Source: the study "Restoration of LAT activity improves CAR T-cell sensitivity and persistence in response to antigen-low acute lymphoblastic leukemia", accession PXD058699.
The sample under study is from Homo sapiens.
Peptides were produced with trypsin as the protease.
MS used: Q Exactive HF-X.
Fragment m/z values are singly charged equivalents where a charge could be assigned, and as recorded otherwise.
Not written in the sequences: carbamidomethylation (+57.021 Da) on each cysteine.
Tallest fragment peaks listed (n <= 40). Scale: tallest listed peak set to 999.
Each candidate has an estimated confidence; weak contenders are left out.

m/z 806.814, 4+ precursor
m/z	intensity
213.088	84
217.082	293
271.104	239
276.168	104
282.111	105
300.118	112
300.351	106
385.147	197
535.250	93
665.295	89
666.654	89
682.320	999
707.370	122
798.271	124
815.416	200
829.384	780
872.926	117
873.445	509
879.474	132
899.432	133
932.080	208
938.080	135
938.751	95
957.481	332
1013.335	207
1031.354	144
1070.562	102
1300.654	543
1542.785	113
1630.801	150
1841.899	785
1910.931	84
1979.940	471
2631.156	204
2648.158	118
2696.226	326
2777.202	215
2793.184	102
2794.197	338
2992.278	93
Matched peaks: 271.104: y2 +HD, 385.147: y3 +N, 682.320: y6 +PSI, 829.384: y7 +F, 957.481: y8 +K, 1070.562: y9 +L, 1300.654: y11 +TE, 707.370: y12^2+ +I, 1542.785: y13 +E, 815.416: y14^2+ +S, 872.926: y15^2+ +D, 1841.899: y16 +P, 217.082: b2 +DT, 1013.335: b17^2+, 665.295: y6-NH3, 1910.931: y17-H3PO4, 1031.354: b9-H3PO4, 213.088: int(PD), 282.111: int(PDS-H2O), 300.118: int(PDS)
Likeliest peptide: DTYS[Phospho]DRS[Phospho]GSSS[Phospho]PDSEITELKFPSINHD - very low; alternatively DTYS[Phospho]DRSGS[Phospho]SS[Phospho]PDSEITELKFPSINHD - very low; alternatively DTYSDRS[Phospho]GS[Phospho]SS[Phospho]PDSEITELKFPSINHD - very low; alternatively DTY[Phospho]S[Phospho]DRSGSSS[Phospho]PDSEITELKFPSINHD - very low